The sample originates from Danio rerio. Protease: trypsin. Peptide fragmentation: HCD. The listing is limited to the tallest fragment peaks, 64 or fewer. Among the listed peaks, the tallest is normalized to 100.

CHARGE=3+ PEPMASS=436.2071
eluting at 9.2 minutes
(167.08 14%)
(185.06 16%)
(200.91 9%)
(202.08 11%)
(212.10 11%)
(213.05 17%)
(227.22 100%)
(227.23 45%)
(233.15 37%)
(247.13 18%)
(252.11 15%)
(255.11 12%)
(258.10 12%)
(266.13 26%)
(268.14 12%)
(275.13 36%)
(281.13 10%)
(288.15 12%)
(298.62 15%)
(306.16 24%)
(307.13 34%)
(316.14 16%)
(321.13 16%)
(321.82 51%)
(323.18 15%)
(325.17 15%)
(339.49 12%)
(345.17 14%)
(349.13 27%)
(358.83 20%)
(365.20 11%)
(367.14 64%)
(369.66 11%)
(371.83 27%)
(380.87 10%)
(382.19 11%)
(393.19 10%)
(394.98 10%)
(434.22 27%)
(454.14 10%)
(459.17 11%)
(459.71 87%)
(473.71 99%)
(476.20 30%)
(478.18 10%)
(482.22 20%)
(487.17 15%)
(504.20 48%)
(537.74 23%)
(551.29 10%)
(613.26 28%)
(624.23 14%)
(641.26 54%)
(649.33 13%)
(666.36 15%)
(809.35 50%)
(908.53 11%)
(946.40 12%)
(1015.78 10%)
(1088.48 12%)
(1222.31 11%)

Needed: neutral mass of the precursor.
Applying (m/z − 1.00728) × 3 yields 1305.599 Da.

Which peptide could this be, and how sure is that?
1. DNHHHPAHQTL	99%

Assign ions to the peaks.
y2 = 233.15, y6 = 666.36, b3 = 367.14, b4 = 504.20, b5 = 641.26, b5++ = 321.13, b6++ = 369.66, b7 = 809.35, b8 = 946.40, b8++ = 473.71, b9++ = 537.74, y5-H2O = 551.29, y6-NH3 = 649.33, y6-NH3++ = 325.17, b2-NH3 = 213.05, b3-H2O = 349.13, b4-NH3 = 487.17, b5-NH3 = 624.23, a2 = 202.08, a4 = 476.20, a5 = 613.26, int(HPA) = 306.16, int(PAHQ) = 434.22

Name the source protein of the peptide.
Protein phosphatase 1 regulatory subunit 14A (ppp1r14aa, Q567W8), residues 142 to 152.